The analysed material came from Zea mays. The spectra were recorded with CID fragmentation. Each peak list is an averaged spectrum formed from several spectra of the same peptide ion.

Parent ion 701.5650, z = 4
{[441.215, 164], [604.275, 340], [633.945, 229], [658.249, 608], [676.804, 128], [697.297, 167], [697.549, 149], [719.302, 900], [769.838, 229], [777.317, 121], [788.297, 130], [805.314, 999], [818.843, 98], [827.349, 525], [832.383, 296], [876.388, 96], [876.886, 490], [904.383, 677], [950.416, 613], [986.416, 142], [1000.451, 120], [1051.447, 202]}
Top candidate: NHGSFDFVFVDADKDNYLN(+0.98)YHER (secure)
PTMs: deamidation on N19
Chemical formula: C126H171N33O41
Calculated monoisotopic mass: 2802.2310 Da
Matched intensity: 97%
Bonds covered: 11 of 22
Protein's organism: Zea mays
Residues the ladder does not order: N1-D6, A12-D13, K14-Y17, H21-R23
Ion assignments: 441.215 is y3; 604.275 is y4; 633.945 is y15^3+; 658.249 is b6; 676.804 is y10^2+; 697.297 is p-NH3^4+; 697.549 is p-NH3^4+ iso1; 719.302 is y5; 769.838 is y12^2+; 777.317 is a7; 805.314 is b7; 818.843 is y13-NH3^2+; 827.349 is y13^2+; 832.383 is y6; 876.388 is a8; 876.886 is y14^2+; 904.383 is b8; 950.416 is y15^2+; 986.416 is b17^2+; 1051.447 is b9